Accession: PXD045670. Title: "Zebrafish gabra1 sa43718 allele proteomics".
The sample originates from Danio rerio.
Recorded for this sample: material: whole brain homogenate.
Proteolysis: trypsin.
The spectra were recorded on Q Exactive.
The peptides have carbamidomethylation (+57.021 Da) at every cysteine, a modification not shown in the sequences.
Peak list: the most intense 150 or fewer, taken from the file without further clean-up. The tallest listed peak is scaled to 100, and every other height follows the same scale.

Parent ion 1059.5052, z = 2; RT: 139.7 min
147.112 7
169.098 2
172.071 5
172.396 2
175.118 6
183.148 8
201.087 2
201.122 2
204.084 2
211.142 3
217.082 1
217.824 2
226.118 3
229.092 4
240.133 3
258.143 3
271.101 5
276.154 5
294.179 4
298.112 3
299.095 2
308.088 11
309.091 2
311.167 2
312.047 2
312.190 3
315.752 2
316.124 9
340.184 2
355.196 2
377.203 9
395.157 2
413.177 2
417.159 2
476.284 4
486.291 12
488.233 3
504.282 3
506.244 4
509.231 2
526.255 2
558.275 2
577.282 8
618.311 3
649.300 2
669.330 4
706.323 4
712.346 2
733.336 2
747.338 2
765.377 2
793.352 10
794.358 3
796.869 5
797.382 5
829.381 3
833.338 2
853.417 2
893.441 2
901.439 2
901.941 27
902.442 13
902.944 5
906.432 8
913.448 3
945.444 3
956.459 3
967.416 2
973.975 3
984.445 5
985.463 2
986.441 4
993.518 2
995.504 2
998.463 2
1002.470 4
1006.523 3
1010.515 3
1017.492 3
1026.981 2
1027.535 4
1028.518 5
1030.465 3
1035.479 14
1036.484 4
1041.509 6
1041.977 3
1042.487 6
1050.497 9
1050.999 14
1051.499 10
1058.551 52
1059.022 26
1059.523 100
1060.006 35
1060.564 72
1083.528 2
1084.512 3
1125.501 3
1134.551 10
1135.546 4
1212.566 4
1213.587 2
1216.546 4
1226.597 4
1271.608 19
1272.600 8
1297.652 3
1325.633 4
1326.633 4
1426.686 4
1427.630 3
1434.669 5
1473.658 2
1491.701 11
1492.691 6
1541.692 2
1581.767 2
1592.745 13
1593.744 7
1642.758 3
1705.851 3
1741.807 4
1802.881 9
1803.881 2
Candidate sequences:
1. NGGSPITGYHVELSEAETEK 99%
Chemical formula: C90H140N24O35
Precursor error: +2.1 ppm
Share of listed intensity explained: 44%
Bond coverage: 19 of 19
Protein: Titin isoform X1 (ttn.1, A0AC58GHJ4)
Location: 8585-8604
Taxon: Danio rerio
Peak annotations:
* 147.112 = y1
* 172.071 = b2
* 183.148 = int(PI-CO)
* 201.087 = int(EA)
* 201.122 = int(LS)
* 211.142 = int(PI)
* 217.082 = int(SE)
* 229.092 = b3
* 258.143 = y2-H2O
* 276.154 = y2
* 294.179 = int(PIT-H2O)
* 298.112 = b4-H2O
* 299.095 = b4-NH3
* 312.190 = int(PIT)
* 316.124 = b4
* 355.196 = int(GSPI)
* 377.203 = y3
* 413.177 = b5
* 417.159 = int(SEAE)
* 488.233 = y4-H2O
* 506.244 = y4
* 509.231 = b6-NH3
* 526.255 = b6
* 577.282 = y5
* 669.330 = int(PITGYH)
* 706.323 = y6
* 793.352 = y7
* 794.358 = y7 M+1
* 796.869 = y14^2+
* 829.381 = b9-H2O
* 853.417 = y15^2+
* 893.441 = y16-NH3^2+
* 901.941 = y16^2+
* 902.442 = y16^2+ M+1
* 902.944 = y16^2+ M+2
* 906.432 = y8
* 945.444 = y17^2+
* 956.459 = a10
* 967.416 = b10-NH3
* 973.975 = y18^2+
* 984.445 = b10
* 986.441 = b19^2+
* 1002.470 = y19^2+
* 1017.492 = y9-H2O
* 1035.479 = y9
* 1036.484 = y9 M+1
* 1050.497 = parent-H2O^2+
* 1050.999 = parent-NH3^2+
* 1051.499 = parent-NH3^2+ M+1
* 1083.528 = b11
* 1134.551 = y10
* 1135.546 = y10 M+1
* 1212.566 = b12
* 1271.608 = y11
* 1297.652 = a13
* 1325.633 = b13
* 1326.633 = b13 M+1
* 1434.669 = y12
* 1473.658 = y13-H2O
* 1491.701 = y13
* 1541.692 = b15
* 1592.745 = y14
* 1593.744 = y14 M+1
* 1705.851 = y15
* 1741.807 = b17
* 1802.881 = y16
* 1803.881 = y16 M+1